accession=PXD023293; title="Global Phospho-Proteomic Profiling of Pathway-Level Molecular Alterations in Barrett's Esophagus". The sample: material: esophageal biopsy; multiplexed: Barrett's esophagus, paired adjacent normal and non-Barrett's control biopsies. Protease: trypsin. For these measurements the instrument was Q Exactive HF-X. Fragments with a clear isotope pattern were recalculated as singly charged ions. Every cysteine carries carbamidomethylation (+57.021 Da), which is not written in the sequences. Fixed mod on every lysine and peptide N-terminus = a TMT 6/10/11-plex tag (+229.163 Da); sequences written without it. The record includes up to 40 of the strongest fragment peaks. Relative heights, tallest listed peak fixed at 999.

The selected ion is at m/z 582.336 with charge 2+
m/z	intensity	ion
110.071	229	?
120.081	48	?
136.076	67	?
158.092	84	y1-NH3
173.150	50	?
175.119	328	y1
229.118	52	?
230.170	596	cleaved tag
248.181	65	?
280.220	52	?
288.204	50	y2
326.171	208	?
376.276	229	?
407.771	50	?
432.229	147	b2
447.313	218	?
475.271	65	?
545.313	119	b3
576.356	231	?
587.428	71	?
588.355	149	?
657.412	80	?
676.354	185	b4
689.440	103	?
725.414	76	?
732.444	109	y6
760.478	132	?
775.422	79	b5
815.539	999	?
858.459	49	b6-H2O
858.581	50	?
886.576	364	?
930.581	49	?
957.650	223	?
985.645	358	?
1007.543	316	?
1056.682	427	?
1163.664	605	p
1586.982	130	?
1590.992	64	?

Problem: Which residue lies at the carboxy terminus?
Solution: Arginine, written R.

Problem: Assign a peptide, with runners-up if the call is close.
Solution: SDIMVTIR (confidence 0.99)

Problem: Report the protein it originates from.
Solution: Electrogenic aspartate/glutamate antiporter SLC25A12, mitochondrial (SLC25A12, O75746), residues 183 to 190.